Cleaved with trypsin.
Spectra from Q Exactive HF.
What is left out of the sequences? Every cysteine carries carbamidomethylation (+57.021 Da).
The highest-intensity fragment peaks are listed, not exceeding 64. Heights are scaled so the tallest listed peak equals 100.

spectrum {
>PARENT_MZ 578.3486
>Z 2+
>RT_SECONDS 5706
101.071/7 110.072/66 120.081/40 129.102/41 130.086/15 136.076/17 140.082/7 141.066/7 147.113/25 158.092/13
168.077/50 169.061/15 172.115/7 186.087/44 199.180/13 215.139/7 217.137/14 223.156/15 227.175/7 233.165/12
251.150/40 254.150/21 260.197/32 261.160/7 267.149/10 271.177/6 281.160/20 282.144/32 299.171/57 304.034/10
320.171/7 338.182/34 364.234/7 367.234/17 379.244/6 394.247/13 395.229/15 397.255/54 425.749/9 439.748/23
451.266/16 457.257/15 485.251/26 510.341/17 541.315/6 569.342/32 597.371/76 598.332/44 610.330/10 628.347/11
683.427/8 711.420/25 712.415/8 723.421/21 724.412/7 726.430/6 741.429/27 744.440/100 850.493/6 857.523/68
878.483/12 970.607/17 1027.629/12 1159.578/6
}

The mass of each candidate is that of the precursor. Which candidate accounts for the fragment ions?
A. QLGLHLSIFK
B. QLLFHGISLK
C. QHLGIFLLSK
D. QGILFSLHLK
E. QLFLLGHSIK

(D)
For the b and y ions, the match counts are 5 for A, 3 for B, 2 for C, 11 for D and 4 for E.

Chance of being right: 99%
Explained peaks: 101.071 = a1, 110.072 = Imm-H, 120.081 = Imm-F, 129.102 = y1-H2O, 130.086 = y1-NH3, 147.113 = y1, 158.092 = a2, 168.077 = b2-H2O, 169.061 = b2-NH3, 186.087 = b2, 199.180 = int. IL-CO, 223.156 = int. LH-CO, 227.175 = int. IL, 233.165 = int. LF-CO, 251.150 = int. LH, 260.197 = y2, 261.160 = int. LF, 271.177 = a3, 281.160 = b3-H2O, 282.144 = b3-NH3, 299.171 = b3, 320.171 = int. SLH-H2O, 338.182 = int. SLH, 364.234 = int. LHL, 379.244 = y3-H2O, 394.247 = b4-H2O, 395.229 = b4-NH3, 397.255 = y3, 439.748 = b8-H2O++, 451.266 = int. SLHL, 485.251 = int. FSLH, 510.341 = y4, 541.315 = b5-H2O, 569.342 = precursor-H2O++, 597.371 = y5, 628.347 = b6-H2O, 726.430 = y6-H2O, 741.429 = b7-H2O, 744.440 = y6, 857.523 = y7, 878.483 = b8-H2O, 970.607 = y8, 1027.629 = y9